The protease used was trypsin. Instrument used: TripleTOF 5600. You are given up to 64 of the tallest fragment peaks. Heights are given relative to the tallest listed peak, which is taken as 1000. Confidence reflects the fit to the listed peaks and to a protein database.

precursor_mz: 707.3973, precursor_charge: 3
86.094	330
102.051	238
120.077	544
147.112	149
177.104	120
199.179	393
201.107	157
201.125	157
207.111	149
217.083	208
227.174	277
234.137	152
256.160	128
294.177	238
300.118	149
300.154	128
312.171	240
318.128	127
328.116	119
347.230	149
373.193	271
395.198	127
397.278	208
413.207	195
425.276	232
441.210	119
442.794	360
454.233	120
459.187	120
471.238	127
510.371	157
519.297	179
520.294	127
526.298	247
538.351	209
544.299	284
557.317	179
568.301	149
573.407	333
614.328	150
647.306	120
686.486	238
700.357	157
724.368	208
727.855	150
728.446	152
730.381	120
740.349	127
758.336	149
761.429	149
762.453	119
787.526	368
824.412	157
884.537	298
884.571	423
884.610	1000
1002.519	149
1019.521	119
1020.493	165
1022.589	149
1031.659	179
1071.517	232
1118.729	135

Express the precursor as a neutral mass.
M = (m/z − 1.00728) × 3 = 2119.170 Da.

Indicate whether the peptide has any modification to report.
Nope.

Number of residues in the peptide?
Its length is 19 residues.

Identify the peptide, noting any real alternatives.
ILSTELSEESFPTLLLISK
P(correct): 99%

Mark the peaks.
mz,ion
86.094,immonium L/I
147.112,y1
199.179,a2
227.174,b2
300.118,internal-STE-H2O
318.128,internal-STE
347.230,y3
425.276,internal-PTLL
442.794,y8 2+
544.299,b5
573.407,y5
686.486,y6
787.526,y7
884.571,y8
1031.659,y9
1071.517,b10-H2O

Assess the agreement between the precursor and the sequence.
theoretical_mz=707.3961; error=+1.7 ppm.